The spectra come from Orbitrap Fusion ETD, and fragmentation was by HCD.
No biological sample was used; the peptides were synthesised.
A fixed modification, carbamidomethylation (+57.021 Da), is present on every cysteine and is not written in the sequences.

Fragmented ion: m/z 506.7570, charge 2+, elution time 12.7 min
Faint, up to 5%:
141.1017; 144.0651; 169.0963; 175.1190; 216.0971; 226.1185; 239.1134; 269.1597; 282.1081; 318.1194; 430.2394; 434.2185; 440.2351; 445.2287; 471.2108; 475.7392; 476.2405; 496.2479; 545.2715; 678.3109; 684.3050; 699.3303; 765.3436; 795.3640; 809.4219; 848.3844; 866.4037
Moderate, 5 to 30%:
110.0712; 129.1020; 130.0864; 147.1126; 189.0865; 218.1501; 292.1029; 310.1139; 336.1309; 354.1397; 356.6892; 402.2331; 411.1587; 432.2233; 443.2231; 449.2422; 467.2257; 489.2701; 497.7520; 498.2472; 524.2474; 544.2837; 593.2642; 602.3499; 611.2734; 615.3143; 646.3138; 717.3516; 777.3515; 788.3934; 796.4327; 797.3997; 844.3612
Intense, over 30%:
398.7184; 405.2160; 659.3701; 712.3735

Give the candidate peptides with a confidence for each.
DTHGLSPSAK
Est. probability: 99%

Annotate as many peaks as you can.
110.0712 -> immonium H, 129.1020 -> y(1)-18, 130.0864 -> y(1)-17, 147.1126 -> y(1), 189.0865 -> a(2), 218.1501 -> y(2), 239.1134 -> internal TH, 336.1309 -> b(3)-18, 354.1397 -> b(3), 398.7184 -> y(8)^2+, 402.2331 -> y(4), 411.1587 -> b(4), 440.2351 -> y(9)-18^2+, 449.2422 -> y(9)^2+, 489.2701 -> y(5), 496.2479 -> a(5), 497.7520 -> parent-18^2+, 498.2472 -> parent-17^2+, 524.2474 -> b(5), 593.2642 -> b(6)-18, 602.3499 -> y(6), 611.2734 -> b(6), 659.3701 -> y(7), 777.3515 -> b(8)-18, 795.3640 -> b(8), 796.4327 -> y(8), 848.3844 -> b(9)-18, 866.4037 -> b(9)

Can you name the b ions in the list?
b3, b4, b5, b6, b8 and b9.

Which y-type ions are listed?
y1, y2, y4, y5, y6, y7, y8 and y9.

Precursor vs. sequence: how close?
Theory gives m/z 506.7565; the error is then +0.9 ppm.